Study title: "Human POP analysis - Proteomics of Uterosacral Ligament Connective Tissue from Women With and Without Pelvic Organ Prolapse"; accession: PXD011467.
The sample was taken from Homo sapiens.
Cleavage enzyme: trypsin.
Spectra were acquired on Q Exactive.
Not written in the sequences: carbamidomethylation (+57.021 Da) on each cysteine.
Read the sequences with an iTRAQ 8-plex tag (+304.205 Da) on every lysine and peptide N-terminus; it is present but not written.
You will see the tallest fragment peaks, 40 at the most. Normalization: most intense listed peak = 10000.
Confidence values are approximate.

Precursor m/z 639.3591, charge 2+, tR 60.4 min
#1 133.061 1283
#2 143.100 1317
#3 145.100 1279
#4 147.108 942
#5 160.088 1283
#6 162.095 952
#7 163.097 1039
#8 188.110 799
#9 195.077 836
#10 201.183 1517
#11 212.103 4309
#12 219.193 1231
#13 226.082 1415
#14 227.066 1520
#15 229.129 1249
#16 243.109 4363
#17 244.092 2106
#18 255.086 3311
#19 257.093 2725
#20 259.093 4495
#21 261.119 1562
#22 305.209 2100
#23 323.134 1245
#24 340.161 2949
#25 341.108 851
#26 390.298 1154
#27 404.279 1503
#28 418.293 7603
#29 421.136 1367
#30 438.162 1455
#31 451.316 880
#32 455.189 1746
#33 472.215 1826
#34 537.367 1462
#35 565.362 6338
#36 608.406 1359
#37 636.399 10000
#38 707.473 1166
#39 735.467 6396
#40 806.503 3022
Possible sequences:
1) LFAVAPNQN | almost certain
Modifications: only the fixed ones | Formula: C51[13C]7H92N15[15N]O16 | Monoisotopic mass: 1276.7082 Da | Share of listed intensity explained: 65% | Cleavages seen: 7 of 8 | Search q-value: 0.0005 | Species: Homo sapiens | Precursor neutral mass: 1276.704 Da | Specificity: one end was not made by the enzyme
Fragment ions: 133.06 = y1, 212.10 = internal PN, 243.11 = y2-H2O, 244.09 = y2-NH3, 261.12 = y2, 305.21 = whole tag, 340.16 = internal PNQ, 390.30 = a1, 418.29 = b1, 455.19 = y4-NH3, 472.22 = y4, 537.37 = a2, 565.36 = b2, 608.41 = a3, 636.40 = b3, 707.47 = a4, 735.47 = b4, 806.50 = b5